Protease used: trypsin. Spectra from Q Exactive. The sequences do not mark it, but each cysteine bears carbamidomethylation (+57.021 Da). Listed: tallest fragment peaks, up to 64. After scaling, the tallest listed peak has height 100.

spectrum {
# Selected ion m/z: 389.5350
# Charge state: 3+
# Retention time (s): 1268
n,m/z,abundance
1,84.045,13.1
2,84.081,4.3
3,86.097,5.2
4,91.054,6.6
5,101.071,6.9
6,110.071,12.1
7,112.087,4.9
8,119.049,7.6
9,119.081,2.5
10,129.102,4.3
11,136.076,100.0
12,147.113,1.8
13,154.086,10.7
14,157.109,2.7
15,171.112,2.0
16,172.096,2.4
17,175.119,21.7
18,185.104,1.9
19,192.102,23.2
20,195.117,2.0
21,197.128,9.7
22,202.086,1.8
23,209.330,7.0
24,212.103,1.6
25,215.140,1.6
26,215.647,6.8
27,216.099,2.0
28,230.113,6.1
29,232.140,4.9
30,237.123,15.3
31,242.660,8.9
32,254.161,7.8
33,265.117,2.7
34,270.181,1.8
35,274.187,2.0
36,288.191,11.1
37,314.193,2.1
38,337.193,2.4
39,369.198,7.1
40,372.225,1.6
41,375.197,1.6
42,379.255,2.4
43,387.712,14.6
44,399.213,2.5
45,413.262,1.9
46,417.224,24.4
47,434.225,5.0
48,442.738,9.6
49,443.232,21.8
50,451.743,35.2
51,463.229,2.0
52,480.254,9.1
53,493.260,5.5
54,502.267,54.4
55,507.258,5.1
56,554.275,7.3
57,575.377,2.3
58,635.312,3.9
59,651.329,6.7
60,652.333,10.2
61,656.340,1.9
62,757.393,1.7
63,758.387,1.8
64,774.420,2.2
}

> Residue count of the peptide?
Residues: 9.

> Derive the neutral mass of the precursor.
It is 1165.583 Da, since (m/z − 1.00728) × 3 gives that value.

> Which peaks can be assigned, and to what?
136.076: immonium Y; 502.267: y8²⁺; 451.743: y7²⁺; 443.232: y7-NH3²⁺; 175.119: y1; 237.123: a2; 387.712: y6²⁺; 84.045: immonium E-H2O; 442.738: y7-H2O²⁺; 101.071: immonium Q; 215.647: y3²⁺; 230.113: int(TQ); 493.260: y8-H2O²⁺; 112.087: immonium R-NH3; 265.117: b2; 157.109: y1-H2O; 337.193: y5²⁺; 774.420: y6; 314.193: y2-NH3; 216.099: int(TN); 413.262: y3-NH3; 656.340: y5-NH3; 757.393: y6-NH3; 212.103: int(TQ-H2O)

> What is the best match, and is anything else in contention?
YTQTNEVRR
Confidence: high
Another precursor seems to contribute: RPYPPGQHGR (3+, m/z 388.87): 232.140: y2; 254.161: b2; 369.198: y3; 417.224: b3; 554.275: y5; 651.329: y6